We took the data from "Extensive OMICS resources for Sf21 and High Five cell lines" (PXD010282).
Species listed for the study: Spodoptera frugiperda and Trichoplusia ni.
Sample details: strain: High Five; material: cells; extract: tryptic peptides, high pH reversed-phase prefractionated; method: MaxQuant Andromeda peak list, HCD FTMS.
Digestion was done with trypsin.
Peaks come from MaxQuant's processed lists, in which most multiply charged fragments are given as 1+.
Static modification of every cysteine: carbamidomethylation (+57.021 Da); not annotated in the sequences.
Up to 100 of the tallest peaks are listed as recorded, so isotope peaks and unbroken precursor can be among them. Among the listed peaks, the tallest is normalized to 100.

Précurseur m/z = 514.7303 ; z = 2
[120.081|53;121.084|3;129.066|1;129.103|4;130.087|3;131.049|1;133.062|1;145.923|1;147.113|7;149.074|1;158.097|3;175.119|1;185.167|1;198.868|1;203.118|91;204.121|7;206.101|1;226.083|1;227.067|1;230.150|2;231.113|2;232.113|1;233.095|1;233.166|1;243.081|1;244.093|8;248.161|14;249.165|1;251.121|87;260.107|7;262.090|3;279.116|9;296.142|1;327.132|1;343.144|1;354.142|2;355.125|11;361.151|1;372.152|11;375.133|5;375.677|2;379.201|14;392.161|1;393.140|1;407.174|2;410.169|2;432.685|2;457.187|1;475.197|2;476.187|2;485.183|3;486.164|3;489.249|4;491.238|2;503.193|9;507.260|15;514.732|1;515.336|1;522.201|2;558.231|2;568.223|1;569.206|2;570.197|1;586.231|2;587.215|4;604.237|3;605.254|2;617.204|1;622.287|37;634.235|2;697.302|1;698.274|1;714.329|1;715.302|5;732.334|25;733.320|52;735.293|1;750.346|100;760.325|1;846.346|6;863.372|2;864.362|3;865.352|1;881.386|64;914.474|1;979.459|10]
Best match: FMQDQMTK, probability 99%
Formula: C43H69N11O14S2; Intensity explained: 74%; Cleavages seen: 7 of 7; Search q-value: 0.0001; Source protein: Ribulose-phosphate 3-epimerase (LOC113500441, A0A7E5W8R5); Residues: 153-160; Species: Trichoplusia ni; Stretches of unproven order: none
Ions assigned: 120.081 is Imm-F | 121.084 is Imm-F M+1 | 129.103 is y1-H2O | 130.087 is y1-NH3 | 147.113 is y1 | 230.150 is y2-H2O | 232.113 is int. MQ-CO | 233.095 is int. MT | 244.093 is int. QD | 248.161 is y2 | 249.165 is y2 M+1 | 251.121 is a2 | 260.107 is int. MQ | 279.116 is b2 | 343.144 is int. QMT-H2O | 361.151 is int. QMT | 372.152 is int. QDQ | 375.133 is int. MQD | 375.677 is y6++ | 379.201 is y3 | 407.174 is b3 | 432.685 is y7-NH3++ | 489.249 is y4-H2O | 503.193 is int. MQDQ | 507.260 is y4 | 514.732 is precursor++ | 522.201 is b4 | 605.254 is y5-NH3 | 622.287 is y5 | 732.334 is y6-H2O | 733.320 is y6-NH3 | 750.346 is y6 | 863.372 is y7-H2O | 864.362 is y7-NH3 | 881.386 is y7